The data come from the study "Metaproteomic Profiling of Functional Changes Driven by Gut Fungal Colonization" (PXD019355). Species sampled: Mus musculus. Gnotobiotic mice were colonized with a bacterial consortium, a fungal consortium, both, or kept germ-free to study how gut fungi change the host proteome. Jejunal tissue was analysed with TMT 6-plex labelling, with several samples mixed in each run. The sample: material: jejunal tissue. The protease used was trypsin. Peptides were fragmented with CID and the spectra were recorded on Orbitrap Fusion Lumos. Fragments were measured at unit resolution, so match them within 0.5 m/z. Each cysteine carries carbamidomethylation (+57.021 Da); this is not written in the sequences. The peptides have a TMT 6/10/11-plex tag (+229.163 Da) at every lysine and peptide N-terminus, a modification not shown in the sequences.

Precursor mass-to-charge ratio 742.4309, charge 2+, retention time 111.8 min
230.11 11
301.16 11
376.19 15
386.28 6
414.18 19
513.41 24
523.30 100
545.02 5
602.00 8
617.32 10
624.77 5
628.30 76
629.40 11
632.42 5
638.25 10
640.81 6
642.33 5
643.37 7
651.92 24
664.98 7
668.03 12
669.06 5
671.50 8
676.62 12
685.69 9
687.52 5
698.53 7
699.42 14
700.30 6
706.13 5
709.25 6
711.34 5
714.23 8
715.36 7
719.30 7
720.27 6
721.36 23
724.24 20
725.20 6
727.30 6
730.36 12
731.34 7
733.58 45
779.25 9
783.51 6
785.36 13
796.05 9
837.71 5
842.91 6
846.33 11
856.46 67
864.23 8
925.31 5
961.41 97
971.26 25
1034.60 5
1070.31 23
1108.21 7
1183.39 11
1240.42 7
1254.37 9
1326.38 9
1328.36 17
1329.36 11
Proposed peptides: {"ALVDAFDFK": 0.99}
Calculated monoisotopic mass: 1482.8488 Da
Error: -1.1 ppm
Share of listed intensity explained: 54%
Bonds covered: 8 of 8
Order not shown by the fragments: none
Fragment annotation: {"b1": 301.16, "y1": 376.19, "a2": 386.28, "b2": 414.18, "b3": 513.41, "y2": 523.30, "b4": 628.30, "b4 iso1": 629.40, "y3": 638.25, "b5": 699.42, "b5 iso1": 700.30, "precursor-H2O++": 733.58, "y4": 785.36, "b6": 846.33, "y5": 856.46, "b7": 961.41}